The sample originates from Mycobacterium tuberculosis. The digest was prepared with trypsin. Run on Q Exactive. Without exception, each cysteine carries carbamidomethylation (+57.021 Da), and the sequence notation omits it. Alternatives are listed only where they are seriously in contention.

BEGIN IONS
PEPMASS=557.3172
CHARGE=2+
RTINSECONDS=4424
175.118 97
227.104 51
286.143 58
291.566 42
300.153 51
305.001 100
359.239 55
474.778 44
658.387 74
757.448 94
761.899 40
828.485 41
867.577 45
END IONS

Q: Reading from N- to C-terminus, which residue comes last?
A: Arginine [R].

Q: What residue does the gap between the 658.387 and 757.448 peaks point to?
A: The separation is 99.061, consistent with valine (V) at residue mass 99.068.

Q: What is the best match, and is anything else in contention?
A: GDLAVAIDALR
How sure: secure

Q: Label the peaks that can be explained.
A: 175.118 y1; 286.143 b3; 300.153 int. DLA; 359.239 y3; 658.387 y6; 757.448 y7; 828.485 y8

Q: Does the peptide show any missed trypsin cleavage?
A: Count: 0.

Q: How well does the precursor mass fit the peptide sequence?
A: m/z calculated: 557.3168. Resulting error: +0.8 ppm.

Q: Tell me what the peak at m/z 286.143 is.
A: The m/z 286.143 peak is b3, meaning the first 3 residues (GDL), charge 1+.